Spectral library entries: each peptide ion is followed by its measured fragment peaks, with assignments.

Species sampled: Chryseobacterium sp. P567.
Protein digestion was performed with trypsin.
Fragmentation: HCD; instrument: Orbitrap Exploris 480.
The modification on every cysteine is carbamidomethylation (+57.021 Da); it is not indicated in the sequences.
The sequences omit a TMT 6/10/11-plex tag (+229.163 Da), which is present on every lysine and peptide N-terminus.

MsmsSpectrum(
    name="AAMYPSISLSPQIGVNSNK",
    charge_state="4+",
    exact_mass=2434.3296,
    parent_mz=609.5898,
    peaks=[(110.071, 3), (115.086, 14), (120.080, 6), (136.075, 37, "immonium Y"), (157.061, 3), (157.097, 9, "internal GV"), (167.081, 11, "internal PS-H2O"), (173.128, 9, "internal SI-CO"), (174.087, 2), (185.092, 10, "internal PS"), (197.128, 2), (198.123, 7, "internal PQ-CO"), (201.123, 9, "internal SI"), (202.077, 8), (226.118, 50, "internal PQ"), (230.170, 22, "cleaved tag"), (252.170, 2), (270.144, 4, "internal SIS-H2O"), (270.181, 2, "internal IGV"), (280.165, 3), (288.155, 4, "internal SIS"), (295.139, 3, "internal SPQ-H2O"), (301.207, 6, "b1"), (311.207, 3), (313.150, 8, "internal SPQ"), (313.244, 2), (333.677, 3), (337.195, 4, "y4-H2O^2+"), (337.686, 3, "y4-NH3^2+"), (339.202, 11, "internal PQI"), (349.187, 3), (367.197, 11), (372.244, 20, "b2"), (376.275, 23, "y1"), (382.204, 3), (385.207, 3, "internal PSIS"), (396.223, 6, "internal PQIG"), (398.239, 2, "internal QIGV"), (416.714, 5), (425.719, 2), (426.235, 4, "internal LSPQ"), (459.260, 3), (467.297, 2), (473.255, 4), (473.292, 4, "y2-NH3"), (475.290, 7, "a3"), (483.256, 3), (490.318, 23, "y2"), (495.293, 3, "internal PQIGV"), (502.280, 2), (503.284, 67, "b3"), (505.283, 2), (507.766, 3), (509.826, 4), (516.772, 6), (525.777, 3), (544.336, 5), (553.294, 6), (553.342, 13), (559.342, 3, "y3-H2O"), (560.324, 2, "y3-NH3"), (567.312, 3), (577.350, 31, "y3"), (582.323, 2), (584.830, 4, "y9-NH3^2+"), (585.327, 5, "internal PSISLS"), (587.334, 4), (593.342, 12, "y9^2+"), (595.833, 2), (616.831, 2), (626.346, 2), (636.859, 2, "y10^2+"), (638.352, 13, "a4"), (665.345, 3), (666.347, 100, "b4"), (673.382, 4, "y4-H2O"), (674.366, 13, "y4-NH3"), (691.392, 49, "y4"), (702.361, 2), (773.432, 2, "y5-NH3"), (790.460, 8, "y5"), (810.431, 2), (822.435, 3, "a6"), (829.469, 4, "y6-H2O"), (830.455, 11, "y6-NH3"), (832.420, 28, "b6-H2O"), (847.481, 37, "y6"), (850.431, 24, "b6"), (935.518, 3, "a7"), (943.537, 4, "y7-NH3"), (945.503, 3, "b7-H2O"), (960.565, 14, "y7"), (963.514, 6, "b7"), (1032.536, 11), (1050.546, 6, "b8"), (1145.620, 2, "b9-H2O"), (1163.629, 3, "b9"), (1185.677, 4, "y9"), (1232.654, 3, "b10-H2O"), (1250.665, 7, "b10")]
)
Match probability: 99%

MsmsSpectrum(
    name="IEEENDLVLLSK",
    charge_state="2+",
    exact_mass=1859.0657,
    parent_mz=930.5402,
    peaks=[(110.071, 16), (120.081, 8), (136.075, 6), (155.082, 4), (159.092, 4), (169.097, 3), (173.150, 6), (175.119, 4), (175.156, 6), (183.149, 3), (188.160, 4), (199.107, 5), (201.124, 2, "internal LS"), (202.077, 69), (213.086, 5), (216.098, 3, "internal EN-CO"), (227.102, 10), (230.077, 3, "internal ND"), (230.170, 100, "cleaved tag"), (244.093, 3, "internal EN"), (248.181, 4), (256.145, 5), (276.135, 3), (284.140, 4), (288.203, 4), (314.134, 3), (315.259, 18, "a1"), (330.271, 2), (343.254, 27, "b1"), (344.124, 3), (345.193, 2), (376.276, 44, "y1"), (376.304, 4), (444.301, 5, "a2"), (463.307, 37, "y2"), (463.345, 2), (472.296, 22, "b2"), (473.330, 7), (489.361, 4), (558.386, 2, "y3-H2O"), (573.345, 7, "a3"), (576.391, 27, "y3"), (586.251, 3), (587.324, 6), (601.339, 16, "b3"), (604.386, 2), (643.435, 3), (673.386, 2), (684.378, 3), (689.478, 24, "y4"), (692.716, 2), (699.344, 3), (730.382, 11, "b4"), (763.738, 4), (788.538, 13, "y5"), (804.454, 3), (817.427, 2), (831.445, 4), (832.442, 5), (844.426, 5, "b5"), (860.410, 2), (869.429, 3), (888.472, 3), (890.521, 3), (901.625, 16, "y6"), (903.528, 3), (922.036, 18), (922.527, 23), (959.450, 49, "b6"), (1016.649, 3, "y7"), (1072.537, 20, "b7"), (1073.539, 25, "b7 isotope"), (1130.697, 5, "y8"), (1131.702, 6, "y8 isotope"), (1143.608, 3, "a8"), (1144.617, 5), (1164.591, 3), (1171.607, 21, "b8"), (1172.606, 30, "b8 isotope"), (1242.706, 3, "y9-NH3"), (1260.747, 4), (1284.691, 13, "b9"), (1285.689, 20, "b9 isotope"), (1360.689, 3), (1389.786, 5), (1397.772, 4, "b10"), (1398.777, 11), (1467.806, 2), (1485.815, 4), (1500.827, 2), (1501.815, 3), (1503.824, 3), (1517.835, 3, "y11"), (1518.823, 14), (1631.920, 6), (1685.928, 3), (1686.936, 4), (1687.917, 3), (1702.952, 17), (1703.951, 29)]
)
Match probability: 99%

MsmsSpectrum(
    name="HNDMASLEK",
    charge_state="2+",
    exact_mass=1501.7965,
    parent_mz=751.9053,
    peaks=[(110.071, 4, "immonium H"), (136.075, 1), (149.410, 2), (149.522, 3), (149.632, 1), (155.126, 1), (156.123, 1), (158.129, 2), (158.136, 4), (159.133, 3), (173.149, 6), (175.156, 9), (176.159, 14), (186.153, 2), (188.159, 7), (202.077, 26), (229.166, 2), (230.170, 100, "cleaved tag"), (248.181, 2), (250.117, 2), (313.244, 1), (330.270, 2), (339.234, 15, "a1"), (345.197, 2), (367.229, 31, "b1"), (376.275, 36, "y1"), (384.255, 4), (399.691, 1, "b5^2+"), (434.202, 1, "b6-H2O^2+"), (453.276, 4, "a2"), (473.329, 5), (481.272, 12, "b2"), (487.307, 2, "y2-H2O"), (498.298, 2), (499.283, 2), (505.318, 17, "y2"), (524.313, 2), (579.885, 4), (595.295, 1), (596.298, 68, "b3"), (618.401, 11, "y3"), (637.325, 2), (672.841, 2), (673.345, 3), (687.423, 2, "y4-H2O"), (699.344, 2, "a4"), (705.433, 25, "y4"), (719.406, 2), (719.907, 7), (727.339, 16, "b4"), (728.900, 2), (736.895, 1), (742.899, 18, "parent-H2O^2+"), (742.973, 3), (770.382, 4, "a5"), (776.469, 21, "y5"), (798.374, 14, "b5"), (841.366, 1), (857.413, 3, "a6"), (867.394, 5, "b6-H2O"), (885.406, 12, "b6"), (889.504, 3, "y6-H2O"), (898.372, 1), (907.510, 46, "y6"), (961.443, 2), (970.403, 2), (970.510, 3), (979.451, 2), (980.478, 5, "b7-H2O"), (998.490, 9, "b7"), (1004.529, 1, "y7-H2O"), (1022.536, 16, "y7"), (1030.628, 2), (1099.544, 3, "a8"), (1102.521, 2), (1116.512, 1), (1118.557, 2), (1119.553, 4, "y8-NH3"), (1127.533, 20, "b8"), (1136.580, 41, "y8"), (1144.558, 1), (1145.546, 8), (1158.752, 2), (1186.553, 1), (1188.544, 2), (1255.627, 2), (1256.614, 1), (1273.638, 20), (1309.635, 1), (1310.626, 2), (1315.653, 2), (1326.671, 3), (1327.655, 11), (1330.662, 4), (1344.671, 33), (1344.822, 3), (1345.672, 71), (1345.825, 5), (1348.683, 21), (1357.643, 1)]
)
Match probability: 99%